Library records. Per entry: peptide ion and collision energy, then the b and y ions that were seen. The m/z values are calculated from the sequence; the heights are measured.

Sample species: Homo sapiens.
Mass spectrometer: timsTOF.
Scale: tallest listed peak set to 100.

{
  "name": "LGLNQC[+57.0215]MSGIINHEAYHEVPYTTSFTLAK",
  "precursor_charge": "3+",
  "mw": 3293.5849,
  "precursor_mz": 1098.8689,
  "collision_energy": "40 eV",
  "mz_values": [928.9569,969.9511,1031.5408,1054.5078,1074.5071,1084.0066,1111.0498,1128.5935,1132.5330,1239.6187,1264.5885,1449.1835],
  "intensity_values": [21,58,32,35,82,88,47,37,49,67,100,92],
  "ion": ["y16++","b17++","y9","y18++","b10","b19++","y19++","y10","b20++","y22++","b22++","y25++"]
}

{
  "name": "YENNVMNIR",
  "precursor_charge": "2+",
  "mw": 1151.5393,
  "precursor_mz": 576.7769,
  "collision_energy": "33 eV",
  "mz_values": [288.2030,293.1132,402.2459,407.1561,521.1990,533.2864,620.2675,632.3549,746.3978,860.4407,989.4833],
  "intensity_values": [11,21,23,9,6,100,12,25,36,82,14],
  "ion": ["y2","b2","y3","b3","b4","y4","b5","y5","y6","y7","y8"]
}

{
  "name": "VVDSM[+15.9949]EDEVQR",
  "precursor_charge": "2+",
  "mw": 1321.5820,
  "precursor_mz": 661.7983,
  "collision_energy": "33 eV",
  "mz_values": [303.1775,401.2031,402.2459,531.2885,548.2385,646.3155,677.2811,775.3581,792.3080,921.3506,922.3935,1009.4255,1124.4524,1223.5209],
  "intensity_values": [80,74,68,50,38,60,100,60,29,93,38,25,38,40],
  "ion": ["y2","b4","y3","y4","b5","y5","b6","y6","b7","b8","y7","y8","y9","y10"]
}

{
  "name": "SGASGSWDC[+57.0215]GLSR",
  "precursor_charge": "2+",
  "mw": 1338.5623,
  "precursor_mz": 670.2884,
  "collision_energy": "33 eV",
  "mz_values": [145.0608,262.1510,303.1299,360.1514,375.2350,432.2565,447.1834,592.2872,633.2627,707.3141,748.2897,893.3934,980.4254,1037.4469,1124.4789],
  "intensity_values": [91,40,44,60,60,17,65,44,40,23,39,31,25,100,27],
  "ion": ["b2","y2","b4","b5","y3","y4","b6","y5","b7","y6","b8","y7","y8","y9","y10"]
}

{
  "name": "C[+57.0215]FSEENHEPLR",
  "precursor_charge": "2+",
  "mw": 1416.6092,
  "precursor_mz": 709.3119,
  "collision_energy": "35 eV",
  "mz_values": [308.1064,385.2558,395.1384,514.2984,524.1810,651.3573,653.2236,765.4002,767.2665,894.4428,904.3254,1023.4854,1033.3680,1110.5175,1257.5858],
  "intensity_values": [25,45,59,31,28,28,100,68,24,47,23,20,17,37,25],
  "ion": ["b2","y3","b3","y4","b4","y5","b5","y6","b6","y7","b7","y8","b8","y9","y10"]
}

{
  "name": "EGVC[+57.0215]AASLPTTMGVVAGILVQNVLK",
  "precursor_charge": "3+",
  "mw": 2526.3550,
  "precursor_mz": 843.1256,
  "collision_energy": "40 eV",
  "mz_values": [301.1870,359.2653,446.1704,473.3082,577.3688,588.2446,601.3668,675.2767,700.4352,788.3607,813.5193,870.5081,885.4135,926.6033,983.6248,986.4612,1054.6619,1087.5088,1153.7303,1199.6635,1218.5493,1275.5708,1309.8202,1374.6392,1601.7662],
  "intensity_values": [93,28,48,100,17,36,71,33,75,38,28,40,46,19,73,40,56,24,33,34,22,31,72,32,42],
  "ion": ["y5++","y3","b4","y4","y11++","b6","y5","b7","y6","b8","y7","y17++","b9","y8","y9","b10","y10","b11","y11","y24++","b12","b13","y13","b14","b17"]
}

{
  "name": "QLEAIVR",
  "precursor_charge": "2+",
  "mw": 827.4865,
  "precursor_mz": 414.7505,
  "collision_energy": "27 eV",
  "mz_values": [242.1499,274.1874,371.1925,387.2714,458.3085,555.3137,587.3511,700.4352],
  "intensity_values": [4,6,10,73,53,2,100,24],
  "ion": ["b2","y2","b3","y3","y4","b5","y5","y6"]
}

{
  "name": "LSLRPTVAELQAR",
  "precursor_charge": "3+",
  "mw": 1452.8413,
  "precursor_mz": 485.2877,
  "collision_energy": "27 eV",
  "mz_values": [374.2146,470.3085,487.2987,616.3413,627.3699,668.4090,670.8859,687.3784,767.4774,786.4468,838.5145,967.5571],
  "intensity_values": [57,100,41,51,80,41,38,87,38,64,50,100],
  "ion": ["y3","b4","y4","y5","y11++","b6","y12++","y6","b7","y7","b8","b9"]
}

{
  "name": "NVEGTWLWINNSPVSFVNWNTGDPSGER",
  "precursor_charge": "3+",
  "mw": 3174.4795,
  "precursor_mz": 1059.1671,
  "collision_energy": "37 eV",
  "mz_values": [343.1612,361.1830,400.1827,501.2303,545.2678,616.7682,660.2947,666.3024,687.3097,717.3162,739.8366,783.3526,800.3937,818.3639,881.4132,924.9292,932.4068,986.4730,1038.9722,1095.5142,1099.5571,1118.4861,1188.5538,1213.6000,1232.5291,1327.6429,1414.6750,1565.6979],
  "intensity_values": [68,50,62,28,52,85,86,58,51,50,100,35,37,84,86,51,65,51,87,44,37,68,55,34,65,35,38,37],
  "ion": ["b3","y3","b4","b5","y5","y11++","y6","y12++","b6","y7","y13++","y14++","b7","y8","y16++","y17++","y9","b8","y19++","y20++","b9","y10","y21++","b10","y11","b11","b12","y14"]
}

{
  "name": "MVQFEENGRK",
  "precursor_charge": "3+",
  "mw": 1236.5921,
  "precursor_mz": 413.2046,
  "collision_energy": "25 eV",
  "mz_values": [231.1162,237.6428,302.1641,303.2139,359.1747,360.2354,366.6854,440.2196,474.2783,504.2489,546.2505,553.7831,603.3209,635.2858,732.3635,879.4319,1007.4905],
  "intensity_values": [42,66,60,29,13,31,33,41,32,68,50,40,100,27,43,55,27],
  "ion": ["b2","y4++","y5++","y2","b3","y3","y6++","y7++","y4","y8++","b9++","y9++","y5","b5","y6","y7","y8"]
}